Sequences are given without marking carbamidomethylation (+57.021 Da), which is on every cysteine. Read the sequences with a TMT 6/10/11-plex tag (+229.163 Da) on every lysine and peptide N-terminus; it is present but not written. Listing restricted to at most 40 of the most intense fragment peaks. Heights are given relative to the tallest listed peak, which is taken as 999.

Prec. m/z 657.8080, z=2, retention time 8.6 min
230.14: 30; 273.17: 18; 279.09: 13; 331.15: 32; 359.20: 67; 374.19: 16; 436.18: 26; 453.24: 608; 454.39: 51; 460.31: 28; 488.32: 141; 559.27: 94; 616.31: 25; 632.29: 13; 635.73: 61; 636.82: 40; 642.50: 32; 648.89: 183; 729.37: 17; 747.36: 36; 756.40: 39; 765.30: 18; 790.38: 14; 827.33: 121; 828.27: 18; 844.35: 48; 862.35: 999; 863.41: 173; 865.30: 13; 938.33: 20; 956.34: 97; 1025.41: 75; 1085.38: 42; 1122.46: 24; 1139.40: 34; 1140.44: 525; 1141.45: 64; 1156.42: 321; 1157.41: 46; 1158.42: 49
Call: EEATSDYDR
Reliability: 99%
Modified residues: only the fixed ones
Molecular formula: C51[13C]4H84N13[15N]O23
Calculated mass: 1313.5938 Da
Matched intensity: 82%
Organism: Escherichia coli
Observed mass: 1313.601 Da
Stretches of unproven order: T4-S5
Annotation: b6 862.35, y3 453.24, b8 1140.44, prec-H2O++ 648.89, b6 iso1 863.41, b2 488.32, y7 827.33, y8 956.34, b3 559.27, b7 1025.41, b1 359.20, b8 iso1 1141.45, y3 iso1 454.39, b6-H2O 844.35, y6 756.40, b5 747.36, a1 331.15, a2 460.31, y3-NH3 436.18, b8-H2O 1122.46, y8-H2O 938.33, y7 iso1 828.27, b5-H2O 729.37

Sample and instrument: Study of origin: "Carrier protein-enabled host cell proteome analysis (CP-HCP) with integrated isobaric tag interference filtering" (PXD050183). Origin (species): Escherichia coli. Proteolysis: trypsin. Setup: Orbitrap Fusion, CID. Expect fragment mass errors of up to 0.5 m/z.